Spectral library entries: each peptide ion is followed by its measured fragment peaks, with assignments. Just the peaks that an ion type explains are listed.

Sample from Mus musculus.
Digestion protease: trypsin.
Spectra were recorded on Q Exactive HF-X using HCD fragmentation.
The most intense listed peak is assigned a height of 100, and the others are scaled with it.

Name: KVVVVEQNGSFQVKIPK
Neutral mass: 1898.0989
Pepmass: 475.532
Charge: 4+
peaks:
pic 147.113 / 20 y1
pic 226.155 / 18 y2-H2O
pic 244.166 / 100 y2
pic 327.239 / 16 b3
pic 357.251 / 11 y3
pic 398.314 / 12 a4
pic 426.307 / 57 b4
pic 497.381 / 11 a5
pic 502.302 / 13 y9++
pic 525.375 / 35 b5
pic 559.323 / 11 y10++
pic 584.413 / 11 y5
pic 614.840 / 8 y11-NH3++
pic 654.419 / 11 b6
pic 712.473 / 9 y6
pic 946.576 / 2 y8
Match probability: 99%

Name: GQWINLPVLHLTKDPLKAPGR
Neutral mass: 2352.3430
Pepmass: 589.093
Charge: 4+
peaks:
pic 169.061 / 40 b2-NH3
pic 175.119 / 34 y1
pic 186.087 / 62 b2
pic 197.128 / 20 int PV
pic 200.139 / 47 int KA
pic 228.134 / 55 int IN
pic 272.176 / 67 int WI-CO
pic 300.171 / 18 int WI
pic 329.192 / 19 y3
pic 369.734 / 39 y7++
pic 372.165 / 27 b3
pic 400.231 / 27 y4
pic 414.216 / 22 int WIN
pic 528.322 / 30 y5
pic 547.997 / 40 y15+++
pic 623.708 / 8 y17+++
pic 661.402 / 11 y18+++
pic 666.885 / 19 y12++
pic 723.433 / 17 y13++
pic 738.464 / 54 y7
pic 799.456 / 11 b14-H2O++
pic 821.493 / 100 y15++
pic 935.054 / 27 y17++
pic 1082.635 / 19 y10
pic 1195.713 / 12 y11
pic 1332.758 / 5 y12
Match probability: 99%

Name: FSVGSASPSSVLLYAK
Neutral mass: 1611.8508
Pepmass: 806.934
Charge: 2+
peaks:
pic 120.081 / 100 Imm-F
pic 129.103 / 86 y1-H2O
pic 136.076 / 27 Imm-Y
pic 147.113 / 17 y1
pic 207.112 / 15 a2
pic 217.098 / 13 b2-H2O
pic 235.107 / 24 b2
pic 316.166 / 15 b3-H2O
pic 334.177 / 12 b3
pic 381.214 / 13 y3
pic 484.274 / 4 int PSSVL
pic 489.285 / 5 y9++
pic 494.297 / 8 y4
pic 531.261 / 4 b6-H2O
pic 597.359 / 4 int PSSVLL
pic 607.387 / 6 y5
pic 977.570 / 34 y9
pic 1064.600 / 20 y10
pic 1135.637 / 10 y11
pic 1222.665 / 8 y12
pic 1279.690 / 21 y13
Match probability: 99%